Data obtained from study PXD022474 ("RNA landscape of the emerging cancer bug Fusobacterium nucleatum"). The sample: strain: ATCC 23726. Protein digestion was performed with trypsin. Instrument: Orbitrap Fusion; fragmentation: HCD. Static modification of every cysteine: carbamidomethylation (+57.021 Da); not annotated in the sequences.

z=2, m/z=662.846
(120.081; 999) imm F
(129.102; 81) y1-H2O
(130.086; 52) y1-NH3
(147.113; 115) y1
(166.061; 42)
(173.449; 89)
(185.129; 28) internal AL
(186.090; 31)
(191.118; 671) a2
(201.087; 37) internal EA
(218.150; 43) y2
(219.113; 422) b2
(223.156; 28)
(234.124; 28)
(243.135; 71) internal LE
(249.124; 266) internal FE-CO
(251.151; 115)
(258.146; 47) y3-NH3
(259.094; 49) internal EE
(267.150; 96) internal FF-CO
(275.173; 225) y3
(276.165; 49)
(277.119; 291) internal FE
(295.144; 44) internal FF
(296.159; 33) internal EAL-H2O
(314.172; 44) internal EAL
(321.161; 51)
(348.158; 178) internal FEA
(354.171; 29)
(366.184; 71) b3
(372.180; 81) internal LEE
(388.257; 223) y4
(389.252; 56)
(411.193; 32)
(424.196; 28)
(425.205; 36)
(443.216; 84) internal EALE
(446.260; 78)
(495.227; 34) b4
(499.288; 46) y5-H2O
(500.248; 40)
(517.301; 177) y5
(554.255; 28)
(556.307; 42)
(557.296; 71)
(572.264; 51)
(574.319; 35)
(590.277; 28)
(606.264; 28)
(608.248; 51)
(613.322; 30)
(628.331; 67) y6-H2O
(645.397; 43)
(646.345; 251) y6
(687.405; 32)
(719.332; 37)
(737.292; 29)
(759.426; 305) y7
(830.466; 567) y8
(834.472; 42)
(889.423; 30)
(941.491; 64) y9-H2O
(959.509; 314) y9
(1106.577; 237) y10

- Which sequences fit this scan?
  AFFEALEELGAK
Certainty: firm

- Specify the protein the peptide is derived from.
  Metallo-beta-lactamase domain protein (HMPREF0397_1738, D5REV3), residues 50 to 61.

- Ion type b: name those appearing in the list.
  b2, b3 and b4.